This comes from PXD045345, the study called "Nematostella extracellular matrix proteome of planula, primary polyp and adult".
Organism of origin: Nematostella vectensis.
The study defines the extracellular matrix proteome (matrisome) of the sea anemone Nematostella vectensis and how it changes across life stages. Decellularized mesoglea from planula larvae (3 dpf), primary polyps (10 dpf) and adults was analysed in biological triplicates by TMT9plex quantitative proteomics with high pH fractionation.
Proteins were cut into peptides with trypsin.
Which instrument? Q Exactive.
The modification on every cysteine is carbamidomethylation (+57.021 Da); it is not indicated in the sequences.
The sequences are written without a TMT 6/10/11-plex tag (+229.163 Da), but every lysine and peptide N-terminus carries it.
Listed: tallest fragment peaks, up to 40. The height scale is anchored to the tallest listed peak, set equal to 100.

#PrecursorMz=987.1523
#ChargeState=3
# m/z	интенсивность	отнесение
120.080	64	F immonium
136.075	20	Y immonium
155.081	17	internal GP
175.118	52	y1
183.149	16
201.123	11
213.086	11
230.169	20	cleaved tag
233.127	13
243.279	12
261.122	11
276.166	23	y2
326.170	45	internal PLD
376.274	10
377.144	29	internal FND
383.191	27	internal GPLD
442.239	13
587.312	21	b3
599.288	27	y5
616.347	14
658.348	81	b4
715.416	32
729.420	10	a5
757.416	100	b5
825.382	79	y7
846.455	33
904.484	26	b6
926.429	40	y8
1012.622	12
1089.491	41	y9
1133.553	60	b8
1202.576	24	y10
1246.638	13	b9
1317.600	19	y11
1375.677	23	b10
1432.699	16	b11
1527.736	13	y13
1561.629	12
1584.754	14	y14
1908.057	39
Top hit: GNWAVFNDLEGPLDLYTPEGHETR (99%)
Theoretical neutral mass: 2958.4351 Da
Matched intensity: 79%
Backbone bonds with an ion: 16 of 23
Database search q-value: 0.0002
Protein match: Uncharacterized protein (NEMVEDRAFT_v1g199910, A7RNY7)
Location: 297-320
Observed mass: 2958.435 Da